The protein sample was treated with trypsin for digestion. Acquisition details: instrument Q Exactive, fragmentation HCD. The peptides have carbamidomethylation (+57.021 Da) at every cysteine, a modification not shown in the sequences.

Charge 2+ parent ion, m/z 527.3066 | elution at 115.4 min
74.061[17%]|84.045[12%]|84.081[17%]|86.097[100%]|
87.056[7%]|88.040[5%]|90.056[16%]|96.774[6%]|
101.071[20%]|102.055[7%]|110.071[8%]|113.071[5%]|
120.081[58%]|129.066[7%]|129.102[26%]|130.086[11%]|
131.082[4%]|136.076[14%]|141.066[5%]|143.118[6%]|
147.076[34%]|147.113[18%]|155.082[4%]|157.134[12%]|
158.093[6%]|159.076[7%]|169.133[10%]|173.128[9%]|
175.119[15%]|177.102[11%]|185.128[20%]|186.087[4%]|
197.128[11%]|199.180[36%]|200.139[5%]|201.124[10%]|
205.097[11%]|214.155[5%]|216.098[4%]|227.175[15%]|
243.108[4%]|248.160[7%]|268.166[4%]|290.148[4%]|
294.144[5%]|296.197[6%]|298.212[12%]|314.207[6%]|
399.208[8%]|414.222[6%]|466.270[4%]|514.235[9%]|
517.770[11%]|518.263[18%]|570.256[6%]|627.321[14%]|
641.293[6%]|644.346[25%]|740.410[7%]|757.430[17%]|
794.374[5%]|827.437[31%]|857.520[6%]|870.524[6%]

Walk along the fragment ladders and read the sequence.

The precursor sits at m/z 527.3066 with charge 2+, so the neutral mass is 1052.599 Da.

y series, C-terminal residue first, counted from water plus a proton (19.018):
y1 175.119: +156.101 = R
y3 399.208: +224.089 = a gap that may be H + S (this step gives no order)
y4 514.235: +115.027 = D
y5 627.321: +113.086 = L/I
y6 740.410: +113.089 = L/I
y7 827.437: +87.027 = S
Beyond the last y ion, up to the whole peptide (MH+): 226.17 = a gap consistent with L/I + L/I

b-ion series, N-terminus onward, starting at 1.007 (a proton):
b2 227.175: +226.168 = a gap consistent with L/I + L/I
b3 314.207: +87.032 = S

So far the sequence reads <gap 226.168>SLLD<gap 224.089>R, with masses in place of the unread parts. L = Leu or Ile.

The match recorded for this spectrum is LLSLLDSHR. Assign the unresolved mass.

226.168: LL, 226.168 by calculation
224.089: SH, 224.091 by calculation
The peptide's calculated mass is 1052.598 Da.

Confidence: 99%
What each peak is:
ion	m/z
Imm-L/I	86.097
Imm-D	88.040
Imm-H	110.071
y1-NH3	158.093
y1	175.119
a2	199.180
b2	227.175
b3-H2O	296.197
b3	314.207
y3	399.208
y7++	414.222
y4	514.235
y5	627.321
y6	740.410
y7	827.437